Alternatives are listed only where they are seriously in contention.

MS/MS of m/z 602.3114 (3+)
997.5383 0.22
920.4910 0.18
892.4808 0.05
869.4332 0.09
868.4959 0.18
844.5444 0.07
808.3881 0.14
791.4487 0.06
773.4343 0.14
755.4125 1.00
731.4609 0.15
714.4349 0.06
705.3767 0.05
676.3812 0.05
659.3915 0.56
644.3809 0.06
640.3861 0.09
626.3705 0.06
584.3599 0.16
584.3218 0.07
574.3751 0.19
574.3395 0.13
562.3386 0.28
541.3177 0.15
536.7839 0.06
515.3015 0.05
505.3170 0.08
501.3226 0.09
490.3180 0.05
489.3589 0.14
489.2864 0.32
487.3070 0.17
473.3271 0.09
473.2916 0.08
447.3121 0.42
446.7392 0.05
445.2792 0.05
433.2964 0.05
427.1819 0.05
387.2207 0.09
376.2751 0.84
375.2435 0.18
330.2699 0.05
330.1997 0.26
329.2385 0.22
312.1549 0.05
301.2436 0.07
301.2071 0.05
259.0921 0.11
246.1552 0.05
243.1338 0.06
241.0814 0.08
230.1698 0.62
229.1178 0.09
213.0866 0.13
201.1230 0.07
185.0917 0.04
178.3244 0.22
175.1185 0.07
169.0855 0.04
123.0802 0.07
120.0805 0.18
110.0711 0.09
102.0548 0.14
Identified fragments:
102.0548 → imm. E
185.0917 → internal PD-CO
201.1230 → internal DL-CO
213.0866 → internal PD
229.1178 → internal DL
230.1698 → whole tag
243.1338 → internal LE
301.2436 → a1
312.1549 → internal PDV
329.2385 → b1
330.1997 → y4 2+
376.2751 → y1
427.1819 → internal PDVD
447.3121 → y2
541.3177 → b3
562.3386 → y3
640.3861 → b4
659.3915 → y4
755.4125 → b5
808.3881 → y5
868.4959 → b6
997.5383 → b7
Best candidate: [+229.1629]-VPDVDLEC[+45.9877]PDAK[+229.1629]
Probability: 0.99
Formula: C72[13C]8H131N15[15N]2O25S2
Monoisotopic mass: 1803.9153 Da
Explained intensity: 58%
Backbone bonds with an ion: 10 of 11
Source protein: AHNAK nucleoprotein (Ahnak, E9Q616)
Residues the ladder does not order: P2-D3

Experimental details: Species of origin: Mus musculus. Sample conditions: strain: C57BL/6J; material: quadriceps muscle; extract: TiO2 phosphopeptide enrichment (acetyl-lysine flow-through); sex: female; mixed groups: young, aged, aged + Corylin, pooled reference. Protein digestion was performed with trypsin. Spectrometer: Orbitrap Fusion Lumos.